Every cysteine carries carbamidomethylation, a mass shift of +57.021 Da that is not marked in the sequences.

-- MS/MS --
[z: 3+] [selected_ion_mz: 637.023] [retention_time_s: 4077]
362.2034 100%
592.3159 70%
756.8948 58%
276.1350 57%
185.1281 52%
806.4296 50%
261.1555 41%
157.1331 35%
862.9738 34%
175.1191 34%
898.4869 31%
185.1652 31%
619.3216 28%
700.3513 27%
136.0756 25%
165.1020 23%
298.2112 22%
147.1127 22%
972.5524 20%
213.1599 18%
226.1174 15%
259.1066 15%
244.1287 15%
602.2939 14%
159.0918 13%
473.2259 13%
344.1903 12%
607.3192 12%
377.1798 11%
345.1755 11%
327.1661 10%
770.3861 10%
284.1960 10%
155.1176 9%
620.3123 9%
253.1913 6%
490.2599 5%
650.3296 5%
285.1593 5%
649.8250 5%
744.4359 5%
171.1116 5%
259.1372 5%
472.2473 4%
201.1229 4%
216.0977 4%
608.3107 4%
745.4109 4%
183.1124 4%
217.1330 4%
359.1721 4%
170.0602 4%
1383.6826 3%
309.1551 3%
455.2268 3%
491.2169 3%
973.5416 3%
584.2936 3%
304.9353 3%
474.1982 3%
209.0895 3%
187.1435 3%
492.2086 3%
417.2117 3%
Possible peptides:
* IAIVITDGLSRYPAYTR [near certain]
Modified residues: none
Elemental formula: C87H141N23O25
Backbone bonds with an ion: 10 of 16
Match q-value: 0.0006
Labelled peaks: 175.12 = y1+; 607.32 = y5+; 770.39 = y6+; 592.32 = y10++; 649.83 = y11++; 700.35 = y12++; 756.89 = y13++; 806.43 = y14++; 862.97 = y15++; 898.49 = y16++; 185.13 = b2+; 298.21 = b3+; 259.14 = y2-NH3+; 377.18 = y6-NH3++; 455.23 = y7-NH3++; 157.13 = a2+; 171.11 = int(GL); 183.11 = int(LS-H2O); 185.17 = int(IV-CO); 201.12 = int(LS); 213.16 = int(IV); 284.20 = int(AIV); 136.08 = Imm-Y; 650.33 = y11++ 13C

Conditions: The sample comes from Dreissena polymorpha. Peptides were generated by digestion with trypsin. Spectra were acquired on Q Exactive HF.